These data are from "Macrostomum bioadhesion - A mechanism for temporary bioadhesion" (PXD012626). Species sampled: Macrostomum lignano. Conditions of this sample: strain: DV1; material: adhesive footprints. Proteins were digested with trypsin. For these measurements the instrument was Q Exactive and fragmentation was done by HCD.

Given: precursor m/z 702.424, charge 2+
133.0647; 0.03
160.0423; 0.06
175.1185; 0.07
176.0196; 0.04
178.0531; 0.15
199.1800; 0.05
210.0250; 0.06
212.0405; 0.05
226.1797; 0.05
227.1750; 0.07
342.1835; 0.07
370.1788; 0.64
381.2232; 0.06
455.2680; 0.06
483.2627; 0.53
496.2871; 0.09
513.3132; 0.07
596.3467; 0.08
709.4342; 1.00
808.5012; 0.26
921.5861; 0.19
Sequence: C[+39.9949]IILLVPVPQLR (confidence 0.70) / anything else (confidence 0.30)
Precursor neutral mass: 1402.833 Da
Fragment annotation:
133.0647; 0.03 (?)
160.0423; 0.06 (?)
175.1185; 0.07 (y1)
176.0196; 0.04 (?)
178.0531; 0.15 (?)
199.1800; 0.05 (internal II-28)
210.0250; 0.06 (?)
212.0405; 0.05 (?)
226.1797; 0.05 (?)
227.1750; 0.07 (internal II)
342.1835; 0.07 (a3)
370.1788; 0.64 (b3)
381.2232; 0.06 (?)
455.2680; 0.06 (a4)
483.2627; 0.53 (b4)
496.2871; 0.09 (y4-17)
513.3132; 0.07 (y4)
596.3467; 0.08 (b5)
709.4342; 1.00 (y6)
808.5012; 0.26 (y7)
921.5861; 0.19 (y8)